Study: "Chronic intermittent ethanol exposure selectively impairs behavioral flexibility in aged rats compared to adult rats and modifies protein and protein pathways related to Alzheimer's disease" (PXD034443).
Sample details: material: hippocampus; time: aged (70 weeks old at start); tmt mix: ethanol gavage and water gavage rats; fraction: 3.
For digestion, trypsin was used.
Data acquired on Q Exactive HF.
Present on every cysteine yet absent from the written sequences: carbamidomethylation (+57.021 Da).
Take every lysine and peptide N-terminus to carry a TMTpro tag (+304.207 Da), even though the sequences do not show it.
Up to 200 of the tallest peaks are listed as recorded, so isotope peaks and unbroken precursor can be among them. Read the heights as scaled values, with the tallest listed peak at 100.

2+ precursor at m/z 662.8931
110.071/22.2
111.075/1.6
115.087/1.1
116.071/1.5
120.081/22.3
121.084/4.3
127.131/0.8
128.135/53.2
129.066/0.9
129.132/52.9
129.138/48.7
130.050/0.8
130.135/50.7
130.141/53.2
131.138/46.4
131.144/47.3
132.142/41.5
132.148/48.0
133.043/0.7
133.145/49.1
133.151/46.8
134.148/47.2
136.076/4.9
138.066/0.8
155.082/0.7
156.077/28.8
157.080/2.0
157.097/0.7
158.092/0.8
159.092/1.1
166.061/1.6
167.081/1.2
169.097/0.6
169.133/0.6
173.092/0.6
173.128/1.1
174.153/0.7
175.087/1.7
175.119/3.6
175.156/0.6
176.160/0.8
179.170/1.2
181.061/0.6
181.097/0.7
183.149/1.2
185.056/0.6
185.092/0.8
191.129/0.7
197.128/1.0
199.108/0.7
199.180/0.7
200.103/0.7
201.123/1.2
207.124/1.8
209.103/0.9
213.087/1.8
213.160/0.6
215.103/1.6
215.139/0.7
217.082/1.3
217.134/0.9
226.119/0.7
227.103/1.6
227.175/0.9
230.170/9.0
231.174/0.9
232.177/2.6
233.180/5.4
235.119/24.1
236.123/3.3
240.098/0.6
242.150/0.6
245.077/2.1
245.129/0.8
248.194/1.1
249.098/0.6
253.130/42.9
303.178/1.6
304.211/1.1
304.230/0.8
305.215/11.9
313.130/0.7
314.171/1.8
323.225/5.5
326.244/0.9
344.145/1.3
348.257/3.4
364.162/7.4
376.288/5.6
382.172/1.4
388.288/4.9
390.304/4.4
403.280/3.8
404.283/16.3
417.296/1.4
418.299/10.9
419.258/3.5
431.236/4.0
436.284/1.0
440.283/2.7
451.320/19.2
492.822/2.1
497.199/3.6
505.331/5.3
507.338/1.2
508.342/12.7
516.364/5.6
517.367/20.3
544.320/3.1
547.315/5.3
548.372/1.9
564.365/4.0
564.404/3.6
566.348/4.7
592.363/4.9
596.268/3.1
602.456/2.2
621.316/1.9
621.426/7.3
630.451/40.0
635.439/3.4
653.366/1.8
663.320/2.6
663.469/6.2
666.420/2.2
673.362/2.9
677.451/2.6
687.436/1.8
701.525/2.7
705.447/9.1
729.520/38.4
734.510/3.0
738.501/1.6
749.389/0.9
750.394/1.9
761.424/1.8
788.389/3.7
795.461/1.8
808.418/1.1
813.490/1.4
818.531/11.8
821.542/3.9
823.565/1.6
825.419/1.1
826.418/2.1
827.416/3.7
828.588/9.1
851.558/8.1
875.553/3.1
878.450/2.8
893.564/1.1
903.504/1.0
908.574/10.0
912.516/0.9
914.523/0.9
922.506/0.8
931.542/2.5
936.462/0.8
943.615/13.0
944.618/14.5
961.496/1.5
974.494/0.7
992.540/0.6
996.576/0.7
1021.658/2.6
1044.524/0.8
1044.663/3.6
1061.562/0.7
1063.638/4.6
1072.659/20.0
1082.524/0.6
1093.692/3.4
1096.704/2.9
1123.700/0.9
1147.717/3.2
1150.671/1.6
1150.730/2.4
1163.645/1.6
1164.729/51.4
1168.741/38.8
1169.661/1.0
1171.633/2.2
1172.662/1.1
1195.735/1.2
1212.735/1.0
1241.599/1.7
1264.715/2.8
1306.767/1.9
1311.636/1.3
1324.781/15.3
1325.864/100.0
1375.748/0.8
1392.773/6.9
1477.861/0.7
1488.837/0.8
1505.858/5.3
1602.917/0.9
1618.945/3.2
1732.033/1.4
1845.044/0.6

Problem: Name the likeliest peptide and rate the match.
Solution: VLLVVDEPH - confident

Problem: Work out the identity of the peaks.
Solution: reporter ion 130.141, reporter ion 128.135, reporter ion 129.132, reporter ion 130.135, reporter ion 133.145, reporter ion 129.138, reporter ion 132.148, reporter ion 131.144, reporter ion 134.148, reporter ion 133.151, reporter ion 131.138, y2 253.130, reporter ion 132.142, b3 630.451, b4 729.520, y1 156.077, y2-18 235.119, immonium H 110.071, b2 517.367, b7 1072.659, b1 404.283, precursor 1324.781, b6 isotope 944.618, b6 943.615, tag ion 305.215, b5 828.588, y3-18 364.162, a1 376.288, a7 1044.663, y4 497.199, y2-18 isotope 236.123, y5 596.268, a4 701.525, a3 602.456, y1 isotope 157.080, internal VVD 314.171, immonium H isotope 111.075, y3 382.172, internal VDE 344.145, y7 808.418, internal LLV 326.244, reporter ion 127.131, y1-18 138.066, y4-18(2+) 240.098

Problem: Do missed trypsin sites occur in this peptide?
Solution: Zero missed sites.

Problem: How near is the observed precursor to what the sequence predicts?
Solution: The calculated m/z comes out at 662.8934, for an error of -0.5 ppm.

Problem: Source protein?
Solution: Synapsin-2 (Syn2, Q63537), residues 116 to 124.

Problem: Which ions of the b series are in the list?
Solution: b1, b2, b3, b4, b5, b6 and b7.